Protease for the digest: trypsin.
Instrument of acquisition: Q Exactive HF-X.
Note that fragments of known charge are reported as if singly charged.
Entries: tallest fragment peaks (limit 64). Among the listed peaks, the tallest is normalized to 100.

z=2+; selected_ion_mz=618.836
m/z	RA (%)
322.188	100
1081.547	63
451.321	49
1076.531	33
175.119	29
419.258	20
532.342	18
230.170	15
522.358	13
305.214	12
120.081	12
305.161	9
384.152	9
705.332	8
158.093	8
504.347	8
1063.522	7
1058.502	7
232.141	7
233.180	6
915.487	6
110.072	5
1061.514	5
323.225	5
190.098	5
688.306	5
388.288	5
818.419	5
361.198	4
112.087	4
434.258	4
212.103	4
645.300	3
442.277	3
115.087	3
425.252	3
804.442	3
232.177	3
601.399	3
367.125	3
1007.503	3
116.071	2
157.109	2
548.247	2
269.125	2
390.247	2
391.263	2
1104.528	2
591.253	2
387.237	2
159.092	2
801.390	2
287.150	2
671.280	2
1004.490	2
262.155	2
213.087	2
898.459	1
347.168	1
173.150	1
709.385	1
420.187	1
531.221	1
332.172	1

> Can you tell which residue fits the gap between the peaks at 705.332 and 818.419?
The separation is 113.087, consistent with leucine or isoleucine (L/I) at residue mass 113.084.

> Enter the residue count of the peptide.
8 amino acid residues.

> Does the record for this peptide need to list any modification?
Yes, modified as follows: a TMTpro tag on the N-terminus.

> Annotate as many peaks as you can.
- 112.087: immonium R-NH3
- 120.081: immonium F
- 157.109: y(1)-H2O
- 158.093: y(1)-NH3
- 175.119: y(1)
- 212.103: int. PN
- 269.125: int. PNG
- 305.161: y(2)-NH3
- 305.214: intact tag
- 322.188: y(2)
- 384.152: int. PNGD
- 391.263: a(1)
- 419.258: b(1)
- 420.187: y(3)-NH3
- 504.347: a(2)
- 531.221: int. PNGDF
- 532.342: b(2)
- 591.253: y(5)-NH3
- 601.399: a(3)
- 688.306: y(6)-NH3
- 705.332: y(6)
- 801.390: y(7)-NH3
- 818.419: y(7)
- 898.459: b(6)-NH3
- 915.487: b(6)

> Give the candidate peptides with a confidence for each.
[TMTpro]-NLPNGDFR [0.98]

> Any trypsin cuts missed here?
Count: 0.